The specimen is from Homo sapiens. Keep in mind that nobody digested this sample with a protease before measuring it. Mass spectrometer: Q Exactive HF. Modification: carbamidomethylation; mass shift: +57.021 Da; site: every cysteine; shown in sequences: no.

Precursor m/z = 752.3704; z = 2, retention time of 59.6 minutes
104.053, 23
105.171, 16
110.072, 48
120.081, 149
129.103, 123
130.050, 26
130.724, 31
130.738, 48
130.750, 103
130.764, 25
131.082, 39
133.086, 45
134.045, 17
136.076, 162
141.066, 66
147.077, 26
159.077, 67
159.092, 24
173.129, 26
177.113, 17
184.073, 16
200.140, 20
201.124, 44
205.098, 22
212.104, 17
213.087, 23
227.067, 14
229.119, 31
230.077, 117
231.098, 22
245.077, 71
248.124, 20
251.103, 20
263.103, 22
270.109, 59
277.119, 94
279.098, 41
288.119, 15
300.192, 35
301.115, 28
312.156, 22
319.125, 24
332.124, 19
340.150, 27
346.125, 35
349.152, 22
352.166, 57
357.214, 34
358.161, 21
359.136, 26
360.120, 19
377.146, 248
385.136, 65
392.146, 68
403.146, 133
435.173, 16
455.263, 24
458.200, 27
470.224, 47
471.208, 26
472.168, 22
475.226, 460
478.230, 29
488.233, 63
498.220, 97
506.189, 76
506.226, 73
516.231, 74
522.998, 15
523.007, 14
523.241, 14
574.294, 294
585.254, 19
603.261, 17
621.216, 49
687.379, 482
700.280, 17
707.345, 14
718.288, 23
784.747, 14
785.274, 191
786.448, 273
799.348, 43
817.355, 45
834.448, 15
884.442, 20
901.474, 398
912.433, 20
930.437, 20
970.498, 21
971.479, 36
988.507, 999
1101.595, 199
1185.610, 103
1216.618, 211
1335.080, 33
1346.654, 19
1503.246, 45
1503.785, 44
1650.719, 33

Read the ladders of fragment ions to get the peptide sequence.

For the precursor at m/z 752.3704 in charge state 2+, the neutral mass is 1502.726 Da.

The y series goes from the C-terminus, and its starting value is water plus a proton (19.018):
y1 134.045: +115.027 = D
y3 319.125: +185.080 = possibly A + N, or G + Q (order not shown)
y4 475.226: +156.101 = R
y5 574.294: +99.068 = V
y6 687.379: +113.085 = L/I
y7 786.448: +99.069 = V
y8 901.474: +115.026 = D
y9 988.507: +87.033 = S
y10 1101.595: +113.088 = L/I
y11 1216.618: +115.023 = D
Difference between MH+ and the last y ion: 287.12 = possibly T + W (order not shown)

b series from the N-terminal end, starting value H+ (1.007):
b2 159.077: +158.070 = possibly A + S, or G + T (order not shown)
b3 288.119: +129.042 = E
b4 403.146: +115.027 = D
b5 516.231: +113.085 = L/I
b6 603.261: +87.030 = S
b7 718.288: +115.027 = D
b8 817.355: +99.067 = V
b9 930.437: +113.082 = L/I
b11 1185.610: +255.173 = possibly R + V (order not shown)
How far from the last b ion to MH+ minus water? 300.11 = possibly H + Y, or N + W (order not shown)

That gives (158.070 Da)EDLSDVLVR(185.080 Da)D; these steps do not settle the rest. Mass does not tell L from I, so L stands for either.

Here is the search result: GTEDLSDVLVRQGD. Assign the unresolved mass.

GT accounts for the 158.070 gap (calc. 158.069).
QG accounts for the 185.080 gap (calc. 185.080).
Its calculated mass is 1502.721 Da, and the precursor gives 1502.726.

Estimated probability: 99%
Ions assigned: y(9) 988.507; y(6) 687.379; y(4) 475.226; y(8) 901.474; y(5) 574.294; y(7) 786.448; y(11) 1216.618; y(10) 1101.595; b(4) 403.146; b(11) 1185.610; b(5)-18 498.220; b(5) 516.231; internal ED 245.077; b(2) 159.077; b(2)-18 141.066; b(4)-18 385.136; a(5) 488.233; b(3)-18 270.109; b(8) 817.355; internal LS 201.124; b(8)-18 799.348; a(2) 131.082; y(9)-17 971.479; internal TED 346.125; internal DL 229.119; y(3)-18 301.115; internal EDL-18 340.150; y(4)-17 458.200; internal LS-28 173.129; y(3) 319.125; b(7) 718.288; internal TE-18 213.087; internal TE 231.098; y(9)-18 970.498; internal EDL 358.161; b(9) 930.437; y(8)-17 884.442; b(9)-18 912.433; b(6)-18 585.254; y(1) 134.045; b(7)-18 700.280; b(6) 603.261; b(3) 288.119; internal ED-18 227.067